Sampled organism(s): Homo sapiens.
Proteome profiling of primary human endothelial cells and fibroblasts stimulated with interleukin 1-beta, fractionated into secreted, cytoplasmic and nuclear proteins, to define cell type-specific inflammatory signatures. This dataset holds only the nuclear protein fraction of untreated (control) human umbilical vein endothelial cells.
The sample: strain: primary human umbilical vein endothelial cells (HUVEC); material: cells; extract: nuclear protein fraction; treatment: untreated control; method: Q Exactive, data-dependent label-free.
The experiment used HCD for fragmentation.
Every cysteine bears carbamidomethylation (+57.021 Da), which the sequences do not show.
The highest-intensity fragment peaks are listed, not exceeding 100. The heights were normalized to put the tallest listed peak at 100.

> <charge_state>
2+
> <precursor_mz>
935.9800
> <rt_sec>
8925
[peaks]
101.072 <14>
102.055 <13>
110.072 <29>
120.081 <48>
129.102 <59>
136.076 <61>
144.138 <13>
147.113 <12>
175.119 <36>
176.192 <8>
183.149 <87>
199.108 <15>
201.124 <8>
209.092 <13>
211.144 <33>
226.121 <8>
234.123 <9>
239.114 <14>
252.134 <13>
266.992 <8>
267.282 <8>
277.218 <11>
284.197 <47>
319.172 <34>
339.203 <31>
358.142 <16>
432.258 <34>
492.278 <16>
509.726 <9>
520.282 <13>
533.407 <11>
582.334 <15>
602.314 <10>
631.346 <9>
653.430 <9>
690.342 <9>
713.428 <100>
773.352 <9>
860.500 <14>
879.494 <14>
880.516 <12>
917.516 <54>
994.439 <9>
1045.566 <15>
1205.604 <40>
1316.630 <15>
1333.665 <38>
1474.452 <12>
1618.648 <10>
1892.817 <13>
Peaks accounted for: y1 +R = 175.12; y3 +SG = 319.17; y4 +L = 432.26; y7 +PLA = 713.43; y8 +F = 860.50; y9 +G = 917.52; y10 +Q = 1045.57; y11 +C = 1205.60; y12 +Q = 1333.67; y12-NH3 = 1316.63; b2-H2O = 209.09; b5-H2O = 520.28; b9-NH3 = 994.44; a1 = 102.06; a2 = 199.11; int PI-CO = 183.15; int LS = 201.12; int PI = 211.14; int PIQ = 339.20; imm. Q = 101.07; imm. F = 120.08
Candidate sequences:
1. EPTPIQCQGFPLALSGR | 99%
Modified residues: only the fixed ones
Monoisotopic mass: 1869.9407 Da
Share of listed intensity explained: 58%
Bond coverage: 9 of 16
Taxon: Homo sapiens
Neutral mass: 1869.945 Da
Order not fixed by the main ion series: E1-I5, P11-A13, S15-G16